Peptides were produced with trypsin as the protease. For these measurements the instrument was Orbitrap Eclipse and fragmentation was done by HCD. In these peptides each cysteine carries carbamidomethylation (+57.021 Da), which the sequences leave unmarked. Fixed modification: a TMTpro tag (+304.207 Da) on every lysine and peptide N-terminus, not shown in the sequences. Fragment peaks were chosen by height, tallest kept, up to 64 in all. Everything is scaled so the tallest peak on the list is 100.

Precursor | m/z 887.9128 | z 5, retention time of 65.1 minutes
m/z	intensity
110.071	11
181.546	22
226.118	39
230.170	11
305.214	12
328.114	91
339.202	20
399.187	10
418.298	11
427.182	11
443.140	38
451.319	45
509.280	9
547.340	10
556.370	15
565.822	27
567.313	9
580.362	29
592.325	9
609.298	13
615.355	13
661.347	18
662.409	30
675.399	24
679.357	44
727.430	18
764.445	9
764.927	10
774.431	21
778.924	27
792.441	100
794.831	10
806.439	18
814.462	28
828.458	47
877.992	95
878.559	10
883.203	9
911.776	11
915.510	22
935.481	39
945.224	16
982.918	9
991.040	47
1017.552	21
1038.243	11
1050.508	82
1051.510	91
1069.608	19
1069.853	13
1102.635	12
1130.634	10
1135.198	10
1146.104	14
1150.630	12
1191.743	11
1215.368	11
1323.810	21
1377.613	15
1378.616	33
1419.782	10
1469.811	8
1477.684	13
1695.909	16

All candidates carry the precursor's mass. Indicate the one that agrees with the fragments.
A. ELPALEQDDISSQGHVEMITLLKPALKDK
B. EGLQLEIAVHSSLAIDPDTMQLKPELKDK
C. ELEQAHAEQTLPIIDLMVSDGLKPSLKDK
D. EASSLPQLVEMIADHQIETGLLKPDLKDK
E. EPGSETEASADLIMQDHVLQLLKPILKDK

D - EASSLPQLVEMIADHQIETGLLKPDLKDK.

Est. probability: 0.99
Labelled peaks: 110.071 -> immonium H, 305.214 -> intact tag, 339.202 -> int(LPQ), 451.319 -> y(1), 556.370 -> y(4)^2, 567.313 -> int(PQLVE), 592.325 -> b(3), 661.347 -> b(4)-18, 662.409 -> y(6)^2, 679.357 -> b(4), 764.445 -> a(5), 774.431 -> b(5)-18, 792.441 -> b(5), 794.831 -> y(13)^3, 878.559 -> y(7)^2, 883.203 -> y(15)^3, 945.224 -> y(17)^3, 982.918 -> y(18)^3, 1017.552 -> b(7), 1038.243 -> b(23)^3, 1069.608 -> y(20)^3, 1102.635 -> y(21)^3, 1130.634 -> b(8), 1135.198 -> y(12)^2, 1191.743 -> y(13)^2, 1215.368 -> y(24)^3, 1323.810 -> y(6)